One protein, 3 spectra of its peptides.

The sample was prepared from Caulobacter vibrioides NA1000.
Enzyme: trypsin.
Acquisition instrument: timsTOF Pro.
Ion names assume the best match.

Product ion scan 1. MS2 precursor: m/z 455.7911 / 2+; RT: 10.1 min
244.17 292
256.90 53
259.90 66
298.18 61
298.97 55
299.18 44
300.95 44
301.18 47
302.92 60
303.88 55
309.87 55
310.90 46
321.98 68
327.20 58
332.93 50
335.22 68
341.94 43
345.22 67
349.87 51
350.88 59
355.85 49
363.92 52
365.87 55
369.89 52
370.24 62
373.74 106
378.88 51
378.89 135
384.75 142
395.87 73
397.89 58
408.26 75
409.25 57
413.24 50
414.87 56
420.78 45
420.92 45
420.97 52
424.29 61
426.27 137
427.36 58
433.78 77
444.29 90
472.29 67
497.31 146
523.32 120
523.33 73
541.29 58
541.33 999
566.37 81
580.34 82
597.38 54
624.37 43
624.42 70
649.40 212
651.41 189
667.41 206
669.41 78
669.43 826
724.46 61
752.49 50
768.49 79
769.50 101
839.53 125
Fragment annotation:
244.17 → y2
345.22 → y3
444.29 → y4
541.33 → y5
669.43 → y6
335.22 → y6(2+)
768.49 → y7
384.75 → y7(2+)
839.53 → y8
370.24 → b4
566.37 → b6
667.41 → b7
327.20 → y3-H2O
426.27 → y4-H2O
523.32 → y5-H2O
651.41 → y6-H2O
649.40 → b7-H2O
373.74 → b8-H2O(2+)
298.18 → int. PVT
424.29 → int. VKPV
Top hit: AAVKPVTPK [very strong, 99%]

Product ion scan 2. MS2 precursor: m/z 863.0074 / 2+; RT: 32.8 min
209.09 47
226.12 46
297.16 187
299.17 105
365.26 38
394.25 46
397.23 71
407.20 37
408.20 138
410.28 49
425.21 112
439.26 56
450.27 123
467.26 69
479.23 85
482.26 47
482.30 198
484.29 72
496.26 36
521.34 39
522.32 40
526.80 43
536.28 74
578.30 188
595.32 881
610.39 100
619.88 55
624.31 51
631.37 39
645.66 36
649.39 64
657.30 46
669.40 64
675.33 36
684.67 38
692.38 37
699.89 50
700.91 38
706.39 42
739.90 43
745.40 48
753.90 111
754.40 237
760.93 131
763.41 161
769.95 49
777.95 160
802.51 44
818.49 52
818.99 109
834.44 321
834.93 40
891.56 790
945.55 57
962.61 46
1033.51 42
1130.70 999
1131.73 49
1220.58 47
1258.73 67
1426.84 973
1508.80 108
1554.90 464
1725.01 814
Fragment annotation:
482.30 → y5
610.39 → y6
891.56 → y9
962.61 → y10
1130.70 → y12
1258.73 → y13
1426.84 → y15
1554.90 → y16
777.95 → y16(2+)
299.17 → b3
467.26 → b5
595.32 → b6
692.38 → b7
763.41 → b8
834.44 → b9
818.49 → b17(2+)
818.99 → y17-NH3(2+)
578.30 → b6-NH3
675.33 → b7-NH3
745.40 → b8-H2O
1725.01 → p
297.16 → int. QPA
410.28 → int. PLAK
425.21 → int. QPAQ
450.27 → int. PAAPL
536.28 → int. PAQPAA
Top hit: AVQPAQPAAPLAKPPVVA [very strong, 99%]

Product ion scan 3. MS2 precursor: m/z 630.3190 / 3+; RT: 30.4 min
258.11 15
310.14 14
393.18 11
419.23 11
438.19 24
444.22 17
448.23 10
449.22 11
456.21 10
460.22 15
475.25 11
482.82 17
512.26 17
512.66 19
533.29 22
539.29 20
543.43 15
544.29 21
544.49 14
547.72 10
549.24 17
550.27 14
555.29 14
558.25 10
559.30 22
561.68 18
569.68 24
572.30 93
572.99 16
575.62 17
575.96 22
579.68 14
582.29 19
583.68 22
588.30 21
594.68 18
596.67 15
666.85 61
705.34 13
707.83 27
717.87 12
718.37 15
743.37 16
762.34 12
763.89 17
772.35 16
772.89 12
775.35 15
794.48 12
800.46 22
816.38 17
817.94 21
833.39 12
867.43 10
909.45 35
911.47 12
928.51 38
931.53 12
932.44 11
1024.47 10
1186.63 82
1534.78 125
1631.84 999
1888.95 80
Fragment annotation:
475.25 → y5
572.30 → y6
928.51 → y9
666.85 → y12(2+)
1534.78 → y14
1631.84 → y15
909.45 → y17(2+)
258.11 → b3
456.21 → b5
775.35 → b8
911.47 → y9-NH3
438.19 → b5-H2O
1888.95 → p
Top hit: AGEPTTFAWQ[+0.9840]VKPGAEAK [strong, 95%]

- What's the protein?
  Stalk-specific protein X (stpX, A0A0H3C927).

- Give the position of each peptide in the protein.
  AAVKPVTPK (148-156), AVQPAQPAAPLAKPPVVA (167-184), AGEPTTFAWQVKPGAEAK (285-302).

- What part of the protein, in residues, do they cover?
  45/642 residues (7%).